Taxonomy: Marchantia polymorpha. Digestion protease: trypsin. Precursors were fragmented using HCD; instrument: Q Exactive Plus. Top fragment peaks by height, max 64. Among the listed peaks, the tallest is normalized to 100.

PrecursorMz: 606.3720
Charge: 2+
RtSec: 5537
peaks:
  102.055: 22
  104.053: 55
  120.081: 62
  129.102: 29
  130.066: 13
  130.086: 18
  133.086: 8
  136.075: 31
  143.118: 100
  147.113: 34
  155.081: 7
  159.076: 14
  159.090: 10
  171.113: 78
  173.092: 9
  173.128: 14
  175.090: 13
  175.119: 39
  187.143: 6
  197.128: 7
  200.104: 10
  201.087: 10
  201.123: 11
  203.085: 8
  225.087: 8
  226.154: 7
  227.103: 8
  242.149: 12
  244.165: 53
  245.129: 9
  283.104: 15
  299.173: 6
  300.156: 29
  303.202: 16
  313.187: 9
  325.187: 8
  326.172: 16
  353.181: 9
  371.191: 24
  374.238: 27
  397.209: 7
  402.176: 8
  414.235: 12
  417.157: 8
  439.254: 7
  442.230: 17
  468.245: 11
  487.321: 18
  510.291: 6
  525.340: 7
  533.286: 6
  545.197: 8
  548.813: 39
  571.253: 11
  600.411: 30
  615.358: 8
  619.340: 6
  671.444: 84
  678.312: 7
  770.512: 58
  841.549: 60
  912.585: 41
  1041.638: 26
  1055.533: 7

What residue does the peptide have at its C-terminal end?
K = lysine.

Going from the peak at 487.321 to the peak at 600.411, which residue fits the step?
Gap: 113.090 | Match: leucine or isoleucine (L/I) | Residue mass: 113.084

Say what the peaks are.
143.118 (a2) | 671.444 (y7) | 171.113 (b2) | 841.549 (y9) | 770.512 (y8) | 912.585 (y10) | 147.113 (y1) | 600.411 (y6) | 300.156 (b3) | 129.102 (y1-H2O) | 374.238 (y4) | 1041.638 (y11) | 371.191 (b4) | 102.055 (E immonium) | 130.086 (y1-NH3) | 487.321 (y5) | 442.230 (b5) | 303.202 (y3) | 242.149 (int AAV) | 414.235 (a5) | 201.087 (int EA) | 353.181 (b4-H2O) | 313.187 (int AAVA) | 173.092 (int EA-CO)

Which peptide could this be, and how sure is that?
GLEAAVALLAGVK
ID confidence: high

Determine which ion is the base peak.
Ion: a2. m/z: 143.118. Corresponds to the first 2 residues (GL), charge 1+, minus CO.

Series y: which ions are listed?
y1, y3, y4, y5, y6, y7, y8, y9, y10 and y11.

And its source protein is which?
Plant heme peroxidase family profile domain-containing protein (AXG93_154s1120, A0A176VI51), residues 156 to 168; it is shared, with other genes numbering 1.

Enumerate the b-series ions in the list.
b2, b3, b4 and b5.